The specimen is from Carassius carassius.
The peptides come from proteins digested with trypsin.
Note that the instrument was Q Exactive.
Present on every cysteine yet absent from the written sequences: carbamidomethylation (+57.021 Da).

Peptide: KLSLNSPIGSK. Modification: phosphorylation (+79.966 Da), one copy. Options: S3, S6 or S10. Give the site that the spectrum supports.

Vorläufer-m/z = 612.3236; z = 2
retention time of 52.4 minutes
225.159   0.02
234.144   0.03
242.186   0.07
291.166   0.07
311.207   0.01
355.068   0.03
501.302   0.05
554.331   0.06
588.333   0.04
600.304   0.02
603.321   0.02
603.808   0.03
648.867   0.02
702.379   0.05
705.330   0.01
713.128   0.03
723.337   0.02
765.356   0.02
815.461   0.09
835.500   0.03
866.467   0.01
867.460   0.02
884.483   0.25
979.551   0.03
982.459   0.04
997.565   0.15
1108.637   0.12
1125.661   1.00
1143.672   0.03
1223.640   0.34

Judged by y6 at 588.333, y7 at 702.379 and y8 at 815.461, the fit is to S3 and not to S6. Ion(s) y3 at 291.166, y5 at 501.302 and y8 at 815.461: match for S3, no match for S10. Modification site S3, peptide KLS[+79.9663]LNSPIGSK.

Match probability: 0.99
Peak annotations: 225.159 [b2-NH3] | 234.144 [y2] | 242.186 [b2] | 291.166 [y3] | 311.207 [b3-H3PO4] | 501.302 [y5] | 588.333 [y6] | 603.321 [precursor-H2O^2+] | 603.808 [precursor-NH3^2+] | 702.379 [y7] | 705.330 [b6-H2O] | 723.337 [b6] | 815.461 [y8] | 835.500 [b8-H3PO4] | 884.483 [y9-H3PO4] | 979.551 [b10-H3PO4] | 982.459 [y9] | 997.565 [y10-H3PO4] | 1223.640 [precursor]